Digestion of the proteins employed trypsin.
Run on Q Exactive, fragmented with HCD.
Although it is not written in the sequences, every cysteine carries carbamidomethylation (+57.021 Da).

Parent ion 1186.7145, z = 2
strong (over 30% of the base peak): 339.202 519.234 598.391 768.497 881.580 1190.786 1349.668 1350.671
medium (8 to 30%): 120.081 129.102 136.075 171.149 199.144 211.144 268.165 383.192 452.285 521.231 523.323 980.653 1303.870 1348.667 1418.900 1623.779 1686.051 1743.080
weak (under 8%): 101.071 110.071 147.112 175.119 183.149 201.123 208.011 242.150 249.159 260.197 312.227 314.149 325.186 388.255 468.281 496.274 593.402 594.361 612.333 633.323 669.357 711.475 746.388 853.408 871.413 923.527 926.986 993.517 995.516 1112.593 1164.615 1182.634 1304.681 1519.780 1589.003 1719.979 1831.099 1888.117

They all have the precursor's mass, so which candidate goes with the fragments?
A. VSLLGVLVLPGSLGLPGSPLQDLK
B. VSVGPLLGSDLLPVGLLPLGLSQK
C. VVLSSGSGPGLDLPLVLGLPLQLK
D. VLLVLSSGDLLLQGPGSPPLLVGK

Best fit: C

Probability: 99%
Peak assignments:
598.391  y5
1190.786  y11
768.497  y7
881.580  y8
339.202  internal PLQ
1418.900  y13
1686.051  y16
199.144  b2
1303.870  y12
129.102  y1-H2O
452.285  internal LPLQ
1743.080  y17
980.653  y9
171.149  a2
383.192  internal PGLD
268.165  internal PGL
211.144  internal LP
312.227  b3
1182.634  b13
242.150  internal LQ
711.475  y6
101.071  imm. Q
325.186  internal GPGL
388.255  y3
201.123  internal LS
147.112  y1
183.149  internal LP-CO
593.402  internal PLVLGL
468.281  b5-H2O
612.333  b7-H2O
1589.003  y15
496.274  internal PGLDL
1164.615  b13-H2O
669.357  b8-H2O
260.197  y2